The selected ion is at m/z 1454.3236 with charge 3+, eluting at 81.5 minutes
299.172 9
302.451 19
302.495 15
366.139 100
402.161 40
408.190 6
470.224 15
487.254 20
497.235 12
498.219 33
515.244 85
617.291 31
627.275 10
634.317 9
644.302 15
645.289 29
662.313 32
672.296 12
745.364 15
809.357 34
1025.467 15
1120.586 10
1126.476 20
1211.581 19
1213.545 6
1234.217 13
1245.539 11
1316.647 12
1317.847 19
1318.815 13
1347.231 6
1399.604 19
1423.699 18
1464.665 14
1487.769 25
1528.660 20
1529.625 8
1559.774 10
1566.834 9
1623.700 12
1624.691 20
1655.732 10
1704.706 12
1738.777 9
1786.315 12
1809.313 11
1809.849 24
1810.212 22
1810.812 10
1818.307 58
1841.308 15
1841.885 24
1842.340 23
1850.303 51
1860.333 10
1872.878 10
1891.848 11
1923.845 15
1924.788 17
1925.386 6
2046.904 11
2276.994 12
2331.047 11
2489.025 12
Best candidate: DTANLFPQTSLTLHM(+15.99)WPDTEGTFNVEC(+57.02)LTTDHYTGGM(+15.99)K
Confidence in the match: 90%
Chemical formula: C189H282N48O65S3
Calculated monoisotopic mass: 4359.9399 Da
Precursor mass error: +2.1 ppm
Share of listed intensity explained: 47%
Bond coverage: 12 of 37
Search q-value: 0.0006
Species: Homo sapiens
Peak identities: {"408.190": "y4", "672.296": "y6", "809.357": "y7", "1126.476": "y10", "1399.604": "y12", "1528.660": "y13", "2046.904": "y18", "2276.994": "y20", "2489.025": "y22", "1850.303": "y32 2+", "1923.845": "y33 2+", "402.161": "b4", "515.244": "b5", "662.313": "b6", "1872.878": "b16", "745.364": "y7-CH4SO", "1818.307": "y32-CH4SO 2+", "1841.308": "y32-H2O 2+", "1891.848": "y33-CH4SO 2+", "497.235": "b5-H2O", "498.219": "b5-NH3", "644.302": "b6-H2O", "645.289": "b6-NH3", "634.317": "a6", "299.172": "internal ANL"}

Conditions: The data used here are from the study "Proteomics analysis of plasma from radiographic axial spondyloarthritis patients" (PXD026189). The sample derives from Homo sapiens. Plasma proteomics of biologic-naive axial spondyloarthritis patients before and during treatment with the TNF inhibitor adalimumab, sampled at baseline, day 3-5, week 2 and week 14. Patients were classified as responders or non-responders by ASAS20 at week 14 to find markers of treatment effect and response. Recorded for this sample: material: depleted plasma; treatment: adalimumab; clinical group: axial spondyloarthritis, responder. Protein cleavage by trypsin. The instrument used was Q Exactive HF.